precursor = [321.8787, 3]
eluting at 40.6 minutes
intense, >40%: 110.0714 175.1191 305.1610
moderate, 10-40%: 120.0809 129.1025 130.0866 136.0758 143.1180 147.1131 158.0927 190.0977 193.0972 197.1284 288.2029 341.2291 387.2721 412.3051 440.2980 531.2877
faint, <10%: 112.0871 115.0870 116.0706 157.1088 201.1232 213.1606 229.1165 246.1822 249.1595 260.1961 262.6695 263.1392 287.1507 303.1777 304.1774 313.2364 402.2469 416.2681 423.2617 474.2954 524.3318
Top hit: RLAVHVLR, 99%
PTMs: none
Molecular formula: C43H78N16O9
Theoretical neutral mass: 962.6138 Da
Matched intensity: 46%
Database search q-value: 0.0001
Order not fixed by the main ion series: R1-A3
Interpreted peaks:
* 175.12 = y1+
* 288.20 = y2+
* 387.27 = y3+
* 524.33 = y4+
* 262.67 = y4++
* 341.23 = b3+
* 440.30 = b4+
* 157.11 = y1-H2O+
* 158.09 = y1-NH3+
* 313.24 = a3+
* 412.31 = a4+
* 213.16 = int(VL)
* 110.07 = immonium H
* 112.09 = immonium R-NH3

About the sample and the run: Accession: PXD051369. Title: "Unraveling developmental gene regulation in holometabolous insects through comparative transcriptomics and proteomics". Species: Bombyx mori. Conditions of this sample: material: whole animal; time: egg, freshly laid (white); stage: egg. Peptides were produced with trypsin as the protease. Measured on Orbitrap Exploris 480 (HCD).